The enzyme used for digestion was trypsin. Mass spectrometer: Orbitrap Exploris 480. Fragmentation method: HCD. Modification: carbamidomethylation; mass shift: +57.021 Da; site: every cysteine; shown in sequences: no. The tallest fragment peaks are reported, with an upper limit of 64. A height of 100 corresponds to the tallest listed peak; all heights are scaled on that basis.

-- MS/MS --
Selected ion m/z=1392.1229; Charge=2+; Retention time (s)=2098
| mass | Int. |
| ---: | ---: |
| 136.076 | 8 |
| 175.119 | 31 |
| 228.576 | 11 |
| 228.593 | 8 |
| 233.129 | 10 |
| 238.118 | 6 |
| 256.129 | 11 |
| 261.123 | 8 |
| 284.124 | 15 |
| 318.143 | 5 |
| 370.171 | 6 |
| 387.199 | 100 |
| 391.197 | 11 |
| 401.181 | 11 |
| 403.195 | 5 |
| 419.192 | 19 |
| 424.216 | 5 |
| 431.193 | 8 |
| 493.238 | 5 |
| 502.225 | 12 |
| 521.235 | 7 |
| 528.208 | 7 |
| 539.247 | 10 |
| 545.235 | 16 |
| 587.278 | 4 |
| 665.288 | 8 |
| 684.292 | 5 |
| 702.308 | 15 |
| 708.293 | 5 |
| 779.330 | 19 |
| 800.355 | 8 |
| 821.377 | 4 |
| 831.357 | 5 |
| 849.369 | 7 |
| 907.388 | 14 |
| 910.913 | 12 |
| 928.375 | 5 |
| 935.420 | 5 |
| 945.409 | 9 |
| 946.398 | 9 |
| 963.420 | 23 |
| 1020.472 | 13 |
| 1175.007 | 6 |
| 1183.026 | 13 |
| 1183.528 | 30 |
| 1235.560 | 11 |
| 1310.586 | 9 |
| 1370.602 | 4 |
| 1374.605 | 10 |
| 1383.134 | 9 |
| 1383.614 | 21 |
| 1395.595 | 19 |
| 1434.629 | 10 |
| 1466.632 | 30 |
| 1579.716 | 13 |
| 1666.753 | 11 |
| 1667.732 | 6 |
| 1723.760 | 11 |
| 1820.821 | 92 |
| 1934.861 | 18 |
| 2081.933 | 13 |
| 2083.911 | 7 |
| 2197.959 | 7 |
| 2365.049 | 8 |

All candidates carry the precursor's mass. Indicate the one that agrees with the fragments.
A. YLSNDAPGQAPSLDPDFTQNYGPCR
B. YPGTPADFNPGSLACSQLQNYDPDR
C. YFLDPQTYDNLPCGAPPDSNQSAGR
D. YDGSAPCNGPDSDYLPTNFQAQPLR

B - YPGTPADFNPGSLACSQLQNYDPDR.

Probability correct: 99%
Annotation:
136.076 immonium Y
175.119 y1
233.129 a2
238.118 internal PGT-H2O
256.129 internal PGT
261.123 b2
284.124 internal PAD
318.143 b3
370.171 y3-NH3
387.199 y3
391.197 a4
401.181 b4-H2O
419.192 b4
424.216 internal PGTPA
431.193 internal PADF
502.225 y4
539.247 internal PGTPAD
545.235 internal PADFN
587.278 b6
665.288 y5
684.292 b7-H2O
702.308 b7
779.330 y6
821.377 a8
849.369 b8
907.388 y7
910.913 y16^2+
935.420 a9
945.409 b9-H2O
946.398 b9-NH3
963.420 b9
1020.472 y8
1183.026 y21^2+
1183.528 y21^2+ M+1
1235.560 y10
1310.586 y24^2+
1383.614 precursor-NH3^2+
1395.595 y11
1466.632 y12
1579.716 y13
1666.753 y14
1723.760 y15
1820.821 y16
1934.861 y17
2081.933 y18
2365.049 y21